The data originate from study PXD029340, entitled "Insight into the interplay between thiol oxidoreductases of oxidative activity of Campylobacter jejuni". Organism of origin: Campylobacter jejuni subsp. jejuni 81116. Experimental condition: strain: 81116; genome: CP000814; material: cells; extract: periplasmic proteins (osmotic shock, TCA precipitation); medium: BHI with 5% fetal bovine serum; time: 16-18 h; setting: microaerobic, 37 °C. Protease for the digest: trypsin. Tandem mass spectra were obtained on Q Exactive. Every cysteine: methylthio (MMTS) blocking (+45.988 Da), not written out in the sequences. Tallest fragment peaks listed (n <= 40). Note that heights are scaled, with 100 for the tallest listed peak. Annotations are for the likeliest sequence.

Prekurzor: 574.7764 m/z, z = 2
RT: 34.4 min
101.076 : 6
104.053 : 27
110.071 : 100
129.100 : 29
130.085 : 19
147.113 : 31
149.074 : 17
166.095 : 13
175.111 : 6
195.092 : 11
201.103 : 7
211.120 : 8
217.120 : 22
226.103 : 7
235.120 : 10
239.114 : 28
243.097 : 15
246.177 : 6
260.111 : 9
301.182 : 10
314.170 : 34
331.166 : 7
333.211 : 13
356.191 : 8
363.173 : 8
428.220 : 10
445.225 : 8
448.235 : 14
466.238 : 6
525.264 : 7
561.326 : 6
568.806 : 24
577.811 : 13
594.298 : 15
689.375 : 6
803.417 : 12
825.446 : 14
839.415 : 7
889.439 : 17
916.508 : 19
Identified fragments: y1 +K 147.11, y3 +PG 301.18, y9 889.44, y9++ 445.23, b2 +MQ 260.11, y1-H2O 129.10, y1-NH3 130.09, y9-CH4SO 825.45, imm M 104.05
Top candidate: MQPGSSIM(ox)PGK (highly likely)
Modifications: oxidation on M8
Theoretical neutral mass: 1147.5366 Da
Error: +1.5 ppm
Bond coverage: 3 of 10
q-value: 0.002
Species: Campylobacter jejuni
Order not shown by the fragments: M1-Q2, P3-M8, P9-G10